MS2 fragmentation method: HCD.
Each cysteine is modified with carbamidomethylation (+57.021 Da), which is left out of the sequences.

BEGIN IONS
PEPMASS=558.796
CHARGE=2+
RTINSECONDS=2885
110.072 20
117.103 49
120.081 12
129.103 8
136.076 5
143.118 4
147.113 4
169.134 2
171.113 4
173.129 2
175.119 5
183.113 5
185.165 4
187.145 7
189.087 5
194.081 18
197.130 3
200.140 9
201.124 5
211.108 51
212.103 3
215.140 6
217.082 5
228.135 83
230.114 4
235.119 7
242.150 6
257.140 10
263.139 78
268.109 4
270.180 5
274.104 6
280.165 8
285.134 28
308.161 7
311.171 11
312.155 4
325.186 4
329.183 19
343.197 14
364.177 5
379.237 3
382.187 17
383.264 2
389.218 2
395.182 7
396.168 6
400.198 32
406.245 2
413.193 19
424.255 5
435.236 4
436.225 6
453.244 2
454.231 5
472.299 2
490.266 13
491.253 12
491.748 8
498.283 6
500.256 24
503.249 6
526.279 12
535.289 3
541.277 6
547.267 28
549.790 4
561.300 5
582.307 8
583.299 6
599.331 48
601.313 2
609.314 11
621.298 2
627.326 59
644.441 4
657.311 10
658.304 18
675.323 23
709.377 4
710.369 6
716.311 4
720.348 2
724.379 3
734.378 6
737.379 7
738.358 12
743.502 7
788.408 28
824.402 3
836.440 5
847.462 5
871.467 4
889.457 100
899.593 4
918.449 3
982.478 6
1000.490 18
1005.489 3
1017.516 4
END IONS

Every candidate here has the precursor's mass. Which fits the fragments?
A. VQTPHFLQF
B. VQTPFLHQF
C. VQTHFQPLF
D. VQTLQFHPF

(D)
The counts of b and y ions that match are 6 for A, 5 for B, 5 for C and 9 for D.

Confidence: 99%
Annotated peaks: y2 = 263.139; y3 = 400.198; y4 = 547.267; y5 = 675.323; y6 = 788.408; y7 = 889.457; y8 = 1017.516; b2 = 228.135; b3 = 329.183; y3-H2O = 382.187; y5-NH3 = 658.304; y7-H2O²⁺ = 436.225; y8-NH3 = 1000.490; y8-H2O²⁺ = 500.256; b2-NH3 = 211.108; b3-H2O = 311.171; b3-NH3 = 312.155; b4-H2O = 424.255; b7-H2O = 836.440; a2 = 200.140; parent-H2O²⁺ = 549.790; internal TL-CO = 187.145; internal TL-H2O = 197.130; internal QT-H2O = 212.103; internal TL = 215.140; internal QT = 230.114; internal HP = 235.119; internal LQ = 242.150; internal FH-CO = 257.140; internal FH = 285.134; internal QTL-H2O = 325.186; internal QTL = 343.197; internal LQF = 389.218; internal QFH = 413.193; internal TLQF = 490.266; internal LQFH = 526.279; Imm-H = 110.072; Imm-F = 120.081